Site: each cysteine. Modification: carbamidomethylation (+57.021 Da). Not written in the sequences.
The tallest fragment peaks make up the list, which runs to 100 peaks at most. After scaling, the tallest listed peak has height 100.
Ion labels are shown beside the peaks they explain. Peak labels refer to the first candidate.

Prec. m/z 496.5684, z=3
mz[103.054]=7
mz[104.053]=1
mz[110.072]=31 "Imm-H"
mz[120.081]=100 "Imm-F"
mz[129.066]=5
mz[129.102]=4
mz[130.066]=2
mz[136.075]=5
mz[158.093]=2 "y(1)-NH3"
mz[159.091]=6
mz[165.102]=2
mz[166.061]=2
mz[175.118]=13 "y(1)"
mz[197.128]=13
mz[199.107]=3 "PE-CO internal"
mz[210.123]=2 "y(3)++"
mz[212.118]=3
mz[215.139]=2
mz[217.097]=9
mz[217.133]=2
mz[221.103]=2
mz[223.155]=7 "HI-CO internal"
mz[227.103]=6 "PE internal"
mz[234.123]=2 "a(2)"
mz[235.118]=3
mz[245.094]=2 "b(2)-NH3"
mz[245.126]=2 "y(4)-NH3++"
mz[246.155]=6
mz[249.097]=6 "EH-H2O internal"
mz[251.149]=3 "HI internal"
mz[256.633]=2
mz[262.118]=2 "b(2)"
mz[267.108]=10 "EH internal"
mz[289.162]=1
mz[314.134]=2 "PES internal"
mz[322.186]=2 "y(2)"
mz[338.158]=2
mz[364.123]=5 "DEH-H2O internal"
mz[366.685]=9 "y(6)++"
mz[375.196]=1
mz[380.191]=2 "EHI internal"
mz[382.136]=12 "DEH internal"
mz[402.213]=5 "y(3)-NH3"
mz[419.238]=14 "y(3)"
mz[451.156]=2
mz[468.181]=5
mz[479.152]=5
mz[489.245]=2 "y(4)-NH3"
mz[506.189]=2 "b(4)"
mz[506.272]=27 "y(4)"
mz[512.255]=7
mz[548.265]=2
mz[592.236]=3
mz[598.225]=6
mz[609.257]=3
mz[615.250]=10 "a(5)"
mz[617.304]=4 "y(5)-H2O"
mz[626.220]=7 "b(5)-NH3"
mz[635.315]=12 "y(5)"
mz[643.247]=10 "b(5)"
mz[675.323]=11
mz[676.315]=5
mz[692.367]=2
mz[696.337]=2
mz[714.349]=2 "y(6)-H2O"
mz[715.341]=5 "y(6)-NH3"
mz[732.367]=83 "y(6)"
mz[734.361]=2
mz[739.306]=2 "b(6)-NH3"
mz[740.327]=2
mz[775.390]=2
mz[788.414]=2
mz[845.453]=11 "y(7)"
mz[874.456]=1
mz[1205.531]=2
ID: FNDEHIPESPFR (firm)
Modified residues: none
Chemical formula: C67H94N18O21
Monoisotopic mass: 1486.6841 Da
Mass error: -0.5 ppm
Matched intensity: 74%
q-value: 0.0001
From protein: Uncharacterized protein (DPMN_118122, A0A9D4JN80)
Protein positions: 3506-3517
Taxon: Dreissena polymorpha
Measured neutral mass: 1486.683 Da
Residues the ladder does not order: F1-N2, D3-E4

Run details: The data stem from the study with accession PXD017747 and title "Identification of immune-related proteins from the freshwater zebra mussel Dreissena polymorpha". Sample source (organism): Dreissena polymorpha. Digestion of the proteins employed trypsin. Spectra from Q Exactive HF.